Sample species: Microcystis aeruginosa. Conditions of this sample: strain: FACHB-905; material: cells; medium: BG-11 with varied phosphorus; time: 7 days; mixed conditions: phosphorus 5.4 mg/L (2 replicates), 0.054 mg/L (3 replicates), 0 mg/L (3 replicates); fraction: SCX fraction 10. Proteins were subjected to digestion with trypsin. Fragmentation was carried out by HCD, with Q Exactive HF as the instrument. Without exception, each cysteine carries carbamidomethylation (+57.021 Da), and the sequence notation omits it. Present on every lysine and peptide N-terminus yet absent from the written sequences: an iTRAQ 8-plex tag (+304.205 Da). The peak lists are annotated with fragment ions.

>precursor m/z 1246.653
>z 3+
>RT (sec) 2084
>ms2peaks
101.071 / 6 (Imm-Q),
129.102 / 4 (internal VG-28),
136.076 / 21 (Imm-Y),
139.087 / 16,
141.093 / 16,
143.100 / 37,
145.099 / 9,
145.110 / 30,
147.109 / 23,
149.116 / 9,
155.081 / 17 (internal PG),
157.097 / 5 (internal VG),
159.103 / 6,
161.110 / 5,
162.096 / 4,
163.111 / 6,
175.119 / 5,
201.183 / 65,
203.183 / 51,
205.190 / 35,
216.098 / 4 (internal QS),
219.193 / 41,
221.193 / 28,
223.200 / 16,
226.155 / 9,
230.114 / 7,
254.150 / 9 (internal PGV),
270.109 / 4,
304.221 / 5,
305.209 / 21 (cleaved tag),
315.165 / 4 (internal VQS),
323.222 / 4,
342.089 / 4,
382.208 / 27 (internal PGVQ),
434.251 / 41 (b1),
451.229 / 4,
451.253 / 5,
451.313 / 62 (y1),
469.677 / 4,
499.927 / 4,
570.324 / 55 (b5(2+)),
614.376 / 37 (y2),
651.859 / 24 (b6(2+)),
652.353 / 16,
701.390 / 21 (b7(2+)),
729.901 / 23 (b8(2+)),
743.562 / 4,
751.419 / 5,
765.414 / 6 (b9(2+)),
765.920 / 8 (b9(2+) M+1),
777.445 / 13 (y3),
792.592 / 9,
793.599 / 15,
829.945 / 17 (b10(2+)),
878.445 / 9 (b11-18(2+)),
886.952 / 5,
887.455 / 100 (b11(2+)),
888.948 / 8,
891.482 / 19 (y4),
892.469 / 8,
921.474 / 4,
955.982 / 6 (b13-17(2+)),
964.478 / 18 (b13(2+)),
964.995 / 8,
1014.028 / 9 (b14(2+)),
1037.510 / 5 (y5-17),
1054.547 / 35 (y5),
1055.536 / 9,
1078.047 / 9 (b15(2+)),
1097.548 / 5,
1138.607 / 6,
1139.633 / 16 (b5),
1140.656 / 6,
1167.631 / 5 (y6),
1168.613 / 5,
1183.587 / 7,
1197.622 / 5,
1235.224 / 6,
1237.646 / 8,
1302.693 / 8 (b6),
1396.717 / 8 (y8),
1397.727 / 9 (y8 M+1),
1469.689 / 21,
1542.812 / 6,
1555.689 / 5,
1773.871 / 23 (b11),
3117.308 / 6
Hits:
1. ETGKDYVGAEDPGVQSVTQIYNYYK selected as M+1: fairly high, 95%
Calculated monoisotopic mass: 3735.9400 Da
Matched intensity: 53%
Backbone bonds with an ion: 18 of 24
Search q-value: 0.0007
Species: Microcystis aeruginosa
Observed mass: 3736.937 Da (M+1 peak)
Order not fixed by the main ion series: T2-D5, P12-G13, S16-V17, T18-Q19